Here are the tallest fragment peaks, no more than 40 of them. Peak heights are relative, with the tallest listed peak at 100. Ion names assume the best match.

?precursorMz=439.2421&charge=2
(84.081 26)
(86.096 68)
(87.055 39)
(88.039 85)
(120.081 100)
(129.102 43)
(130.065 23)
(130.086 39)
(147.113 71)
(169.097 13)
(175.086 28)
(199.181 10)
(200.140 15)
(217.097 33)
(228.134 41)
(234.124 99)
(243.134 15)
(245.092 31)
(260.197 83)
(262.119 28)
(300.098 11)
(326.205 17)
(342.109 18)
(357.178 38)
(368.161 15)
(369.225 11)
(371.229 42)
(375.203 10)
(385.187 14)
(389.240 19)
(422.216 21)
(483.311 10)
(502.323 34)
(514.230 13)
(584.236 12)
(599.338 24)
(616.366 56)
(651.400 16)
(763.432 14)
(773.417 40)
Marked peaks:
m/z 147.113: y1
m/z 260.197: y2
m/z 389.240: y3
m/z 502.323: y4
m/z 616.366: y5
m/z 763.432: y6
m/z 262.119: b2
m/z 129.102: y1-H2O
m/z 130.086: y1-NH3
m/z 371.229: y3-H2O
m/z 599.338: y5-NH3
m/z 245.092: b2-NH3
m/z 87.055: a1
m/z 234.124: a2
m/z 200.140: int. NL-CO
m/z 228.134: int. NL
m/z 243.134: int. LE
m/z 357.178: int. NLE
m/z 375.203: int. FNL
m/z 84.081: imm. K-NH3
m/z 86.096: imm. L/I
m/z 120.081: imm. F
Top candidate: NFNLEIK
P(correct): 99%
Formula: C40H64N10O12
Share of listed intensity explained: 71%
Observed mass: 876.470 Da
Order taken from the database: none

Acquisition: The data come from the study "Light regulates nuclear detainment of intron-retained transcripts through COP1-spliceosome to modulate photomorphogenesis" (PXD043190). Sample: Arabidopsis thaliana. Experimental condition: genotype: DCS3 overexpression (HA tag); treatment: immunoprecipitation bait DCS3 (HA tag). The peptides result from digestion with trypsin. Instrument: Orbitrap Fusion, HCD.